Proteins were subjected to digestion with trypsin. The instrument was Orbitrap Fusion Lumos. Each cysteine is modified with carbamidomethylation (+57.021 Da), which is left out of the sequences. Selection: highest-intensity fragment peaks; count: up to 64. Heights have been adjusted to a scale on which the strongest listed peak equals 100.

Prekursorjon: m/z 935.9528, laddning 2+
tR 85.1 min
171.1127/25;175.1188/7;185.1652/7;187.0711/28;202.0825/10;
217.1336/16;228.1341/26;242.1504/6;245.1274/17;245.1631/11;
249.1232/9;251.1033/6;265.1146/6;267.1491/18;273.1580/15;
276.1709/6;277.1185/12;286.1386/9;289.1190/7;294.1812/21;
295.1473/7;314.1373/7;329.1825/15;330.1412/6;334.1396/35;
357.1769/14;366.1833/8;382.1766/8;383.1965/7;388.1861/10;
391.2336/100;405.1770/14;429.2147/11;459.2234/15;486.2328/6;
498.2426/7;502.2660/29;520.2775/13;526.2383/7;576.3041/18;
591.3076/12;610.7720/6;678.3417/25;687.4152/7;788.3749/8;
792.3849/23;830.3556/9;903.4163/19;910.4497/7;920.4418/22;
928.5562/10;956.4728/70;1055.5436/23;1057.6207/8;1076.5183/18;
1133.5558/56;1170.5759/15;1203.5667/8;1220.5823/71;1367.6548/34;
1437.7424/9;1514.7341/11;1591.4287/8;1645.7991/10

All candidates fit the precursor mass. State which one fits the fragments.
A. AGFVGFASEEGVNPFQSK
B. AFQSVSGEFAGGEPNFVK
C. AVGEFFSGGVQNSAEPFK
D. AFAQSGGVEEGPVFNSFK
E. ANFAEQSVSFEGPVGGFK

Option C, AVGEFFSGGVQNSAEPFK. Looking at matched b and y ions, we get 0 for A, 0 for B, 15 for C, 1 for D and 1 for E.

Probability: 99%
Fragment assignments:
mz,ion
171.1127,b2
187.0711,internal GE
202.0825,internal NS
217.1336,internal PF-CO
228.1341,b3
245.1274,internal PF
249.1232,internal EF-CO
276.1709,y2-H2O
277.1185,internal EF
286.1386,internal VGE
294.1812,y2
329.1825,a4
330.1412,internal QNS
334.1396,internal GEF
357.1769,b4
382.1766,internal FFS
391.2336,y3
486.2328,b5-H2O
502.2660,y4-H2O
520.2775,y4
591.3076,y5
678.3417,y6
792.3849,y7
903.4163,y8-NH3
920.4418,y8
1076.5183,y10
1133.5558,y11
1203.5667,y12-NH3
1220.5823,y12
1367.6548,y13
1514.7341,y14